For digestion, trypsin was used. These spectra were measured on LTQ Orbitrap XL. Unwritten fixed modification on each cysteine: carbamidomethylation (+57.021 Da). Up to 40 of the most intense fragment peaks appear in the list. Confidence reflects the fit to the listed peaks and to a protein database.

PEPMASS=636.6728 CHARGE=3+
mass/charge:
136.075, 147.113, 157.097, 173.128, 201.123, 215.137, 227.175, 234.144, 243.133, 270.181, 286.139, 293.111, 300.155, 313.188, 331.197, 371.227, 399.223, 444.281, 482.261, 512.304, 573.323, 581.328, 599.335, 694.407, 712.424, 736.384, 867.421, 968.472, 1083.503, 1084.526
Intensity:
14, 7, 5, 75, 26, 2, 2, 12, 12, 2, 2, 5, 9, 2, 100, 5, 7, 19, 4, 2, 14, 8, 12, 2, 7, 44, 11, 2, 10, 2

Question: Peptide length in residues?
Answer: 17 amino acid residues.

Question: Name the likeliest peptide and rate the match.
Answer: SILEGVLLDTMYEIPSK
Estimated confidence: 99%

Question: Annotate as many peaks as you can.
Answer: {"Imm-Y": 136.075, "y1": 147.113, "y3-H2O++": 157.097, "a2": 173.128, "b2": 201.123, "LE-CO internal": 215.137, "IL internal": 227.175, "y2": 234.144, "LE internal": 243.133, "GVL internal": 270.181, "EGV internal": 286.139, "YE internal": 293.111, "LEG internal": 300.155, "y3-H2O": 313.188, "y3": 331.197, "LEGV internal": 399.223, "y4": 444.281, "b5-H2O": 482.261, "y5": 573.323, "b6-H2O": 581.328, "b6": 599.335, "b7-H2O": 694.407, "b7": 712.424, "y6": 736.384, "y7": 867.421, "y8": 968.472, "y9": 1083.503}

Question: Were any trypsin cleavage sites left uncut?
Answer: Zero.

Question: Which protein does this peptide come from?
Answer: ATP-dependent Clp protease ATP-binding subunit ClpX (clpX, Q88KI9), residues 390 to 406.